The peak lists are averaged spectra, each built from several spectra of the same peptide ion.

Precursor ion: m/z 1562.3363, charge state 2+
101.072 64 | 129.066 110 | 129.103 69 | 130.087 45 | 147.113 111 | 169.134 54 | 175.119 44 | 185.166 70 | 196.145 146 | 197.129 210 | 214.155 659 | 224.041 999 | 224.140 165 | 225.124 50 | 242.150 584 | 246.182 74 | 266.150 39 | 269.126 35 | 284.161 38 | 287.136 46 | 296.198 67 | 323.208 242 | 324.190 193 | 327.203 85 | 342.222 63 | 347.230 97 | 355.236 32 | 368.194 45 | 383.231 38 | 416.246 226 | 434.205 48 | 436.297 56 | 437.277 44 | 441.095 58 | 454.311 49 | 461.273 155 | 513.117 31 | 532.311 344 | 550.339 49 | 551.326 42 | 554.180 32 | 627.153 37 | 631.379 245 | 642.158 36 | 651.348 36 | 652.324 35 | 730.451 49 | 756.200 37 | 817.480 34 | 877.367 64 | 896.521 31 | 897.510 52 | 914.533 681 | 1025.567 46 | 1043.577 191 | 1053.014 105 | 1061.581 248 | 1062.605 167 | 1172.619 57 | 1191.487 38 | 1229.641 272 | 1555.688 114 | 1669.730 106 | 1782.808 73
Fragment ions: imm Q at 101.072 | y1-H2O at 129.103 | y1-NH3 at 130.087 | y1 at 147.113 | y2 at 246.182 | internal PSV-H2O at 266.150 | internal ANT-H2O at 269.126 | internal PSV at 284.161 | internal ANT at 287.136 | internal VLN at 327.203 | y3 at 347.230 | internal PSVV at 383.231 | y4 at 461.273 | y5 at 532.311 | y6 at 631.379 | y7 at 730.451 | y8 at 817.480 | b16²⁺ at 896.521 | y9-NH3 at 897.510 | y9 at 914.533 | y10-H2O at 1025.567 | y10 at 1043.577 | y11 at 1172.619 | y12 at 1229.641
Best match: VALRAM[+15.9949]EAPLRQIVLNCGEEPSVVANTVK
Assignment confidence: 0.90
Mods: oxidation on M6 | Share of listed intensity explained: 35% | Bonds covered: 13 of 28 | From protein: Chaperonin GroEL (groEL, P0A6F5) | Protein positions: 442-470

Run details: Organism of origin: Escherichia coli. Precursor fragmentation: HCD.